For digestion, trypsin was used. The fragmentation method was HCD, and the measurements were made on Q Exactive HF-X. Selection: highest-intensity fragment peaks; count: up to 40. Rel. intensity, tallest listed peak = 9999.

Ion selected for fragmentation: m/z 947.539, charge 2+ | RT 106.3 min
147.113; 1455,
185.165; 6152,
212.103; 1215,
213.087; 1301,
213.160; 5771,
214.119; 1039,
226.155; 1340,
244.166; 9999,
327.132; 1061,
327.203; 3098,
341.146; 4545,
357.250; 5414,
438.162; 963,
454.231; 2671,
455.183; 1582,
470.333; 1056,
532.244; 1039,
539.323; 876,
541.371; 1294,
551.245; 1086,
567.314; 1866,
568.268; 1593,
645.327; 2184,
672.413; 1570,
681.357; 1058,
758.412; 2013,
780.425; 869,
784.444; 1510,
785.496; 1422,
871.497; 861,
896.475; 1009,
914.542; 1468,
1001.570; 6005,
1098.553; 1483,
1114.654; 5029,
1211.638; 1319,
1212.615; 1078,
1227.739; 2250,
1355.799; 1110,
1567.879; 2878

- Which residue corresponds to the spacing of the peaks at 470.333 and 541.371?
  Peak-to-peak difference 71.038; matches alanine (A), residue mass 71.037.

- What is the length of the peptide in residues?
  The peptide has 17 residues.

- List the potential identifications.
  LVNPDQLLSEIMAILPK (prob. 0.99)

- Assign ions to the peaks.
  147.113,y1
185.165,a2
212.103,int(NP)
213.087,int(PD)
213.160,b2
214.119,int(VN)
226.155,y2-H2O
244.166,y2
327.132,int(NPD)
327.203,b3
341.146,int(PDQ)
357.250,y3
454.231,int(PDQL)
470.333,y4
541.371,y5
567.314,int(PDQLL)
672.413,y6
780.425,b7
784.444,y14 2+
785.496,y7
914.542,y8
1001.570,y9
1114.654,y10
1227.739,y11
1355.799,y12
1567.879,y14

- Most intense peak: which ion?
  m/z 244.166: y2, the last 2 residues (PK), charge 1+.

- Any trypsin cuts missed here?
  No, none.